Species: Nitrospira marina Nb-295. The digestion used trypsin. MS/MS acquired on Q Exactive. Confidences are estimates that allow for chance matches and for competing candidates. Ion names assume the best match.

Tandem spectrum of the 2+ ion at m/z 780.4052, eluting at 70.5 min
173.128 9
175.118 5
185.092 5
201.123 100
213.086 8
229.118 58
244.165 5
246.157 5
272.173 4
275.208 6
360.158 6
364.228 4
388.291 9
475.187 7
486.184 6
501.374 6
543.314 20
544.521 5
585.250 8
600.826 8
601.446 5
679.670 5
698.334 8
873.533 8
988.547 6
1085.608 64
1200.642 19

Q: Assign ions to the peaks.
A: 275.208 [y2 +KK], 388.291 [y3 +L], 501.374 [y4 +I], 873.533 [y8], 1085.608 [y10 +PD], 543.314 [y10^2], 1200.642 [y11 +D], 600.826 [y11^2], 229.118 [b2 +DL], 360.158 [b3 +M], 475.187 [b4 +D], 698.334 [b13-18^2], 201.123 [a2], 185.092 [internal DP-28], 213.086 [internal DP], 486.184 [internal PDTGD], 585.250 [internal PDTGDV]

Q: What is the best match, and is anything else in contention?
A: DLMDPDTGDVILKK (99%)

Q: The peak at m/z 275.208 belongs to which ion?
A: m/z 275.208 is labelled y2, which refers to the last 2 residues (KK), charge 1+.

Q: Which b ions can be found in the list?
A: b2, b3 and b4.

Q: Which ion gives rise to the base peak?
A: m/z 201.123 is identified as a2, representing the first 2 residues (DL), charge 1+, minus CO.